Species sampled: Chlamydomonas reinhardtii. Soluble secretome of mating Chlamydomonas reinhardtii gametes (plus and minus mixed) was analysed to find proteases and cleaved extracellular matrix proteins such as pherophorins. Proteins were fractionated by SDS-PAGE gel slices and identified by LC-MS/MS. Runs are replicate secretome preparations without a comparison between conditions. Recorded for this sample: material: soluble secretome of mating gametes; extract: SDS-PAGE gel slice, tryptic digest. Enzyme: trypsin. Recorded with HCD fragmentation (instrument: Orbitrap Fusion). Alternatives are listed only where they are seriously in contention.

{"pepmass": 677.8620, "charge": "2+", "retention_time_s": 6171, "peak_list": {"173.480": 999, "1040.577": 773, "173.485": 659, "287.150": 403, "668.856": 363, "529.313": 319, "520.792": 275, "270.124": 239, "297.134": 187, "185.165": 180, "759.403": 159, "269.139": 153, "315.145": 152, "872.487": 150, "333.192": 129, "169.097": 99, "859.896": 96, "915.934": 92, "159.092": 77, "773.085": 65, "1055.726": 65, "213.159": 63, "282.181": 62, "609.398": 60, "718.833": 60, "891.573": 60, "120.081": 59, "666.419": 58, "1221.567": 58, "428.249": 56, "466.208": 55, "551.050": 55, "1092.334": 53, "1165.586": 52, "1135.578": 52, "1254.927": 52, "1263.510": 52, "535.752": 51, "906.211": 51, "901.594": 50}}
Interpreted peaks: y2 333.192; y4 529.313; y6 759.403; y7 872.487; y9 1040.577; y9^2 520.792; b2 315.145; b2-18 297.134; b4-17 466.208; a2 287.150; p-18^2 668.856; internal PA 169.097; internal PAL 282.181; imm W 159.092
Putative IDs:
  QWPALTEPVWK	very strong
Mods: none
Elemental formula: C66H95N15O16
Theoretical neutral mass: 1353.7081 Da
Mass error: +1.0 ppm
Intensity explained: 48%